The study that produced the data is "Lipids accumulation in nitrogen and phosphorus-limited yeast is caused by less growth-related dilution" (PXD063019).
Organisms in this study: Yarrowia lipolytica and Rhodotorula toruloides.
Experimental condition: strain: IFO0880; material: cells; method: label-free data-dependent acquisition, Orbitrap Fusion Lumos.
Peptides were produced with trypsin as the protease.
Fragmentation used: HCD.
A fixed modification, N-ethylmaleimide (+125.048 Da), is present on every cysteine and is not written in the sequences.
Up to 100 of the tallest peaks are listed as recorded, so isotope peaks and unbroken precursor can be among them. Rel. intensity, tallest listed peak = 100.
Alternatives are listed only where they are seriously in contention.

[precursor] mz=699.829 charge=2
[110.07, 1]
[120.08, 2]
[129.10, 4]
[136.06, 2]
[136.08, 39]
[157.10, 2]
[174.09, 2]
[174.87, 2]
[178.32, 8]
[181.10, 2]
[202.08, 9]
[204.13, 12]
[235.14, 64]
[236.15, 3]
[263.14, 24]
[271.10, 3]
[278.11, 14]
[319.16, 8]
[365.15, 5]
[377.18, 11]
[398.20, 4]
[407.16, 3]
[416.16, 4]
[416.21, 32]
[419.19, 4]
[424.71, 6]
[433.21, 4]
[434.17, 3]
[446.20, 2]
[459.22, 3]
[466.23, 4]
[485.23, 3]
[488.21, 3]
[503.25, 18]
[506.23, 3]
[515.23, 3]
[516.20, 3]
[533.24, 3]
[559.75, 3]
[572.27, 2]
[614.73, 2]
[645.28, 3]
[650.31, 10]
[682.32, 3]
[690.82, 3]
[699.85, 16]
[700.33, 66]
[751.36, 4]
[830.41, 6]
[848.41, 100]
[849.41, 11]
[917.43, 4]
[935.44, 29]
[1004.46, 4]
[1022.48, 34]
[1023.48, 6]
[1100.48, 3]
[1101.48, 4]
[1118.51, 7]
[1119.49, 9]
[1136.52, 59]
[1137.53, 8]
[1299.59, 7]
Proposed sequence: VYNSSPTFSPDGK [0.99]
Modifications: none
Molecular formula: C62H91N15O22
Matched intensity: 80%
Bonds covered: 11 of 12
Measured neutral mass: 1397.643 Da
Stretches of unproven order: G12-K13
Marked peaks: 204.13 y2; 319.16 y3; 416.21 y4; 503.25 y5; 650.31 y6; 751.36 y7; 848.41 y8; 424.71 y8++; 935.44 y9; 1022.48 y10; 1136.52 y11; 1299.59 y12; 263.14 b2; 377.18 b3; 129.10 y1-H2O; 398.20 y4-H2O; 485.23 y5-H2O; 830.41 y8-H2O; 917.43 y9-H2O; 459.22 y9-H2O++; 1004.46 y10-H2O; 1118.51 y11-H2O; 1119.49 y11-NH3; 559.75 y11-H2O++; 446.20 b4-H2O; 533.24 b5-H2O; 235.14 a2; 690.82 parent-H2O++; 174.09 internal NS-CO; 202.08 internal NS; 278.11 internal YN; 365.15 internal YNS; 433.21 internal SPTF; 645.28 internal PTFSPD; 120.08 imm F; 136.08 imm Y; 236.15 a2 13C; 849.41 y8 13C; 1023.48 y10 13C; 1137.53 y11 13C